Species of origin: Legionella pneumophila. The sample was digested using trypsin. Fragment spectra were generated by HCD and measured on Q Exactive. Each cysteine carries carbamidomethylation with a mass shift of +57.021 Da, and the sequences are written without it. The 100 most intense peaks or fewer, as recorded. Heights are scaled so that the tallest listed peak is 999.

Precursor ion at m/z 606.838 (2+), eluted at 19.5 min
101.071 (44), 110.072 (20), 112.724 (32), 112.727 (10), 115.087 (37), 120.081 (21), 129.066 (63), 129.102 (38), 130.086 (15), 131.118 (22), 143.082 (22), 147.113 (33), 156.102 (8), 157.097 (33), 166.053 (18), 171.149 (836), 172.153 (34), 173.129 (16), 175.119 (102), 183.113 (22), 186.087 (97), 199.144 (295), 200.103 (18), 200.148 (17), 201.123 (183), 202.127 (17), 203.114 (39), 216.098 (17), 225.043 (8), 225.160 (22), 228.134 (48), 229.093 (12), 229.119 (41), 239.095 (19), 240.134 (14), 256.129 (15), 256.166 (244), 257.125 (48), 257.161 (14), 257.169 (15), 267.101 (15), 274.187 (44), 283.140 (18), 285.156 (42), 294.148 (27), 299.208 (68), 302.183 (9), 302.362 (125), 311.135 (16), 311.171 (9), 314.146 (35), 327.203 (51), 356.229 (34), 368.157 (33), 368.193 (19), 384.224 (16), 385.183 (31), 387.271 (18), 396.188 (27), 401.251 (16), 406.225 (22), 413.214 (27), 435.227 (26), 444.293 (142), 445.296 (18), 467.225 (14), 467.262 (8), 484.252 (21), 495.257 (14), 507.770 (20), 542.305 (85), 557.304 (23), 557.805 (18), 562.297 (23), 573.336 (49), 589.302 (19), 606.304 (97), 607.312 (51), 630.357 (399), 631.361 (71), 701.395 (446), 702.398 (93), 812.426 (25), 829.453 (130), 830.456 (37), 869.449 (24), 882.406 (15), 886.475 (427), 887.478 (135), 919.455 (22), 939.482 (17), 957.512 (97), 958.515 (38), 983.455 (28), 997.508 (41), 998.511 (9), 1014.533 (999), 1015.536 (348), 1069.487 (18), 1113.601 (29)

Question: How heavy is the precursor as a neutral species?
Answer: Using (m/z − 1.00728) × 2, the mass is 1211.661 Da.

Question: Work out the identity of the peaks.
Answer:
m/z 175.119: y1 +R
m/z 274.187: y2 +V
m/z 387.271: y3 +L
m/z 444.293: y4 +G
m/z 573.336: y5 +E
m/z 630.357: y6 +G
m/z 701.395: y7 +A
m/z 829.453: y8 +Q
m/z 886.475: y9 +G
m/z 957.512: y10 +A
m/z 1014.533: y11 +G
m/z 507.770: y11++
m/z 1113.601: y12 +V
m/z 557.304: y12++
m/z 199.144: b2 +VV
m/z 256.166: b3 +G
m/z 327.203: b4 +A
m/z 384.224: b5 +G
m/z 939.482: b11
m/z 257.161: y2-NH3
m/z 812.426: y8-NH3
m/z 406.225: y8-H2O++
m/z 869.449: y9-NH3
m/z 435.227: y9-NH3++
m/z 997.508: y11-NH3
m/z 495.257: b6-NH3
m/z 171.149: a2
m/z 299.208: a4
m/z 356.229: a5
m/z 129.066: internal GA
m/z 129.102: internal VG-CO
m/z 157.097: internal VG
m/z 186.087: internal GQ
m/z 200.103: internal QA
m/z 228.134: internal VGA
m/z 257.125: internal AGQ
m/z 285.156: internal VGAG
m/z 314.146: internal GAGQ
m/z 101.071: imm Q
m/z 172.153: a2 isotope
m/z 200.148: b2 isotope
m/z 257.169: b3 isotope
m/z 445.296: y4 isotope
m/z 557.805: y12++ isotope
m/z 631.361: y6 isotope
m/z 702.398: y7 isotope
m/z 830.456: y8 isotope
m/z 887.478: y9 isotope
m/z 958.515: y10 isotope
m/z 998.511: y11-NH3 isotope
m/z 1015.536: y11 isotope

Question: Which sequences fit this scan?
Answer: VVGAGQAGEGLVR, secure, 99%

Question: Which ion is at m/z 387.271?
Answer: Assignment for m/z 387.271: y3, i.e. the last 3 residues (LVR), charge 1+.